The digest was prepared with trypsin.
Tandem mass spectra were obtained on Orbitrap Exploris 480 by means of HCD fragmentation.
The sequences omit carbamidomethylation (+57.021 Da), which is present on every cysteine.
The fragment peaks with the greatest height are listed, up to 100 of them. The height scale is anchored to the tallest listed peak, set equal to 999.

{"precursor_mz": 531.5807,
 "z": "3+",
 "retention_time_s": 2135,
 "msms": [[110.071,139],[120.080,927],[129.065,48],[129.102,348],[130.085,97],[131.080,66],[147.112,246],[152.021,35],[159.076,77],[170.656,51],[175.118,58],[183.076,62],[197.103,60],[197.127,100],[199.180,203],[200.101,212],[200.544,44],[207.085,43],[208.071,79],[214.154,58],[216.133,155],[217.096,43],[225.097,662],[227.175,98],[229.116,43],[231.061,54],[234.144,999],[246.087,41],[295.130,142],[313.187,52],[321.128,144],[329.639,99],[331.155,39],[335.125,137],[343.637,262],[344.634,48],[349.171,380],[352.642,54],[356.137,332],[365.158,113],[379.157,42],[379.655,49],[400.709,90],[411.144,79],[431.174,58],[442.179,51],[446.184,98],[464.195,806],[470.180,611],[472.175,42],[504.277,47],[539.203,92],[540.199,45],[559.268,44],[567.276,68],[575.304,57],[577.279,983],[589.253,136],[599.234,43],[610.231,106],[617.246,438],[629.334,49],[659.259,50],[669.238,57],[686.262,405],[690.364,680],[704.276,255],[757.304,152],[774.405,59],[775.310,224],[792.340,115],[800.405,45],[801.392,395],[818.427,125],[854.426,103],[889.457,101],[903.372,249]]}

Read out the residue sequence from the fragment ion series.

Precursor: m/z 531.5807; charge: 3+; neutral mass: 1591.720 Da.

Reading the y ions from the C-terminus, with water plus a proton (19.018) as the start:
y1 147.112: +128.094 = K
y2 234.144: +87.032 = S
y3 349.171: +115.027 = D
y4 464.195: +115.024 = D
y5 577.279: +113.084 = L/I
y6 690.364: +113.085 = L/I
y7 818.427: +128.063 = Q
y8 889.457: +71.030 = A
The gap from the last y ion to the whole peptide (MH+) is 703.27, which corresponds to a gap, left open

b series, read from the N-terminus, beginning at a proton (1.007):
b2 225.097: +224.090 = a gap (could be H + S, in either order)
b3 356.137: +131.040 = M
b4 470.180: +114.043 = N
b5 617.246: +147.066 = F
b6 704.276: +87.030 = S
b7 775.310: +71.034 = A
b8 903.372: +128.062 = Q

Putting the steps together: (224.090 Da)MNFSAQLLDDSK. This is not a full sequence. Any L could be I.

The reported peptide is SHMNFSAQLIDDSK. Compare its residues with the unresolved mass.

SH weighs 224.091, for the gap of 224.090.
Calculated mass 1591.730 Da; observed 1591.720 Da.

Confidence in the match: confident
Annotated peaks: 234.144 y_2; 577.279 y_5; 120.080 F immonium; 464.195 y_4; 690.364 y_6; 225.097 b_2; 470.180 b_4; 617.246 b_5; 686.262 b_6-H2O; 801.392 y_7-NH3; 349.171 y_3; 129.102 y_1-H2O; 356.137 b_3; 343.637 b_6-H2O++; 704.276 b_6; 903.372 b_8; 147.112 y_1; 775.310 b_7; 200.101 internal AQ; 199.180 internal LI-CO; 216.133 y_2-H2O; 757.304 b_7-H2O; 110.071 H immonium; 589.253 a_5; 818.427 y_7; 889.457 y_8; 446.184 y_4-H2O; 227.175 internal LI; 130.085 y_1-NH3; 400.709 y_7-H2O++; 159.076 internal SA; 131.080 internal SA-CO; 197.103 a_2; 431.174 internal IDDS; 231.061 internal DD; 352.642 b_6++; 313.187 internal AQL; 800.405 y_7-H2O; 559.268 y_5-H2O; 599.234 b_5-H2O; 207.085 b_2-H2O; 229.116 internal ID; 379.157 b_7-H2O++; 246.087 internal MN